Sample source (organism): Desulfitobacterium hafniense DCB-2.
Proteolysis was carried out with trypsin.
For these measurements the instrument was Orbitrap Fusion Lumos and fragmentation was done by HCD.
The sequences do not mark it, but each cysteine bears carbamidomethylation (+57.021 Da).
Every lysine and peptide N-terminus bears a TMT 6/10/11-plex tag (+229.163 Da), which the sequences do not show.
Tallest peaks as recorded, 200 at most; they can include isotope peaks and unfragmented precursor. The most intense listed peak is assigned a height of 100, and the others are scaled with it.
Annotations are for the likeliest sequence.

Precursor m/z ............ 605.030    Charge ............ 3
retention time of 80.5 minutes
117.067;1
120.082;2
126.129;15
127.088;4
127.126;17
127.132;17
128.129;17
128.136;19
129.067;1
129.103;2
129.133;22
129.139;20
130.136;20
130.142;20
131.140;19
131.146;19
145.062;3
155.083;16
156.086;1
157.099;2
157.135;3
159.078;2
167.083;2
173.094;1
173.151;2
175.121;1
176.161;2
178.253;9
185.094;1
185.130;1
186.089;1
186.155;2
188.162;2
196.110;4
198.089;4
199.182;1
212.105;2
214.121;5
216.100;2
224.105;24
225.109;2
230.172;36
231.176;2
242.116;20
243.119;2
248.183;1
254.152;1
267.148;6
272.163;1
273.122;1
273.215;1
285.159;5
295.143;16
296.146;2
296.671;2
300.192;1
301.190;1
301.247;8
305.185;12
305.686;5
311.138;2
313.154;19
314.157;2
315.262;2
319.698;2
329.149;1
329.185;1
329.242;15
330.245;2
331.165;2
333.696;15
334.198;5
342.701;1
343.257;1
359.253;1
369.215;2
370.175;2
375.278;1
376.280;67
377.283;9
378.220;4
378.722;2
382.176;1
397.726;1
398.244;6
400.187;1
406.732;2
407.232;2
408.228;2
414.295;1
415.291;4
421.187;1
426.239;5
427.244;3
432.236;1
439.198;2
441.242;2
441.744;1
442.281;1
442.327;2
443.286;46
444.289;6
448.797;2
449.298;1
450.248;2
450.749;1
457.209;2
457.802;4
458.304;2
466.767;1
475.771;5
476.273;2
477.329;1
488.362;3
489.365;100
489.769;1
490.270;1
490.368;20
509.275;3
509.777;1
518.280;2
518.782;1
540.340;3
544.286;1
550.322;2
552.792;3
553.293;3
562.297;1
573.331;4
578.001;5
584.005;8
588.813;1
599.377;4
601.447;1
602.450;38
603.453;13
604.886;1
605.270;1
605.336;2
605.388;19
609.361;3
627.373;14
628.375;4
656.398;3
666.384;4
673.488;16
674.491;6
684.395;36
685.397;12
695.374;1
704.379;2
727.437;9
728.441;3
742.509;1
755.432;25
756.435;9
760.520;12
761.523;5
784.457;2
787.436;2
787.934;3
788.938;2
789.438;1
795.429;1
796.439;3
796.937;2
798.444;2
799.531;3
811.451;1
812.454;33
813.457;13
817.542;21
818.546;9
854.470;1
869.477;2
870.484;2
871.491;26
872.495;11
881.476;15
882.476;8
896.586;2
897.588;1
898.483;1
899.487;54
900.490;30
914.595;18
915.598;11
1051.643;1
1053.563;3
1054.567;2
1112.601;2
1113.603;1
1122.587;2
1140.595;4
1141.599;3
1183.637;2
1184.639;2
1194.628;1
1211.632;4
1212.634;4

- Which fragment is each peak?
  y1 +K 376.280, y2 +L 489.365, y3 +I 602.450, y4 +A 673.488, y5 +S 760.520, y6 +G 817.542, y7 +P 914.595, y7^2 457.802, b1 +V 329.242, b2 +N 443.286, b3 +P 540.340, b4 +S 627.373, b5 +G 684.395, b6 +A 755.432, b7 +G 812.454, b8 +S 899.487, b10 +PG 1053.563, b11 +S 1140.595, b12 +A 1211.632, y1-NH3 359.253, y5-H2O 742.509, y6-H2O 799.531, y7-H2O 896.586, y7-H2O^2 448.797, b4-H2O 609.361, b5-H2O 666.384, b7-NH3 795.429, b8-H2O 881.476, b11-H2O 1122.587, a1 301.247, a2 415.291, a4 599.377, a5 656.398, a6 727.437, a7 784.457, a8 871.491, a11 1112.601, a12 1183.637, int(SG-CO) 117.067, int(PG-CO) 127.088, int(GA) 129.067, int(SG) 145.062, int(PG) 155.083, int(PS-CO) 157.099, int(AI-CO) 157.135, int(SA) 159.078, int(PS-H2O) 167.083, int(PS) 185.094, int(AI) 185.130, int(GAG) 186.089, int(SGA-H2O) 198.089, int(NP) 212.105, int(SGA) 216.100, int(PSG-H2O) 224.105, int(PSG) 242.116, int(SAI-H2O) 254.152, int(SAI) 272.163, int(SGAG) 273.122, int(PSGA) 313.154, int(SPGS) 329.149, int(GSAI) 329.185, int(PSGAG) 370.175, int(PGSAI) 426.239, int(PSGAGS) 457.209, intact tag 230.172, tag reporter 126.129, tag reporter 127.126, tag reporter 127.132, tag reporter 128.129, tag reporter 128.136, tag reporter 129.133, tag reporter 129.139, tag reporter 130.136, tag reporter 130.142, tag reporter 131.140, tag reporter 131.146, int(PG)+i 156.086, int(PSG-H2O)+i 225.109, intact tag+i 231.176, int(PSG)+i 243.119, int(PSGA)+i 314.157, b1+i 330.245, y1+i 377.283, int(PGSAI)+i 427.244, b2+i 444.289, y7-H2O^2+i 449.298, y7^2+i 458.304, y2+i 490.368, y3+i 603.453, b4+i 628.375, y4+i 674.491, b5+i 685.397, a6+i 728.441, b6+i 756.435, y5+i 761.523, b7+i 813.457, y6+i 818.546, a8+i 872.495, b8-H2O+i 882.476, y7-H2O+i 897.588, b8+i 900.490, y7+i 915.598, b10+i 1054.567, a11+i 1113.603, b11+i 1141.599, a12+i 1184.639, b12+i 1212.634

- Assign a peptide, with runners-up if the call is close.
  VNPSGAGSPGSAILK
Probability correct: 0.99

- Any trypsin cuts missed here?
  Zero.

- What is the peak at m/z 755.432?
  What appears at m/z 755.432 is b6, namely the first 6 residues (VNPSGA), charge 1+.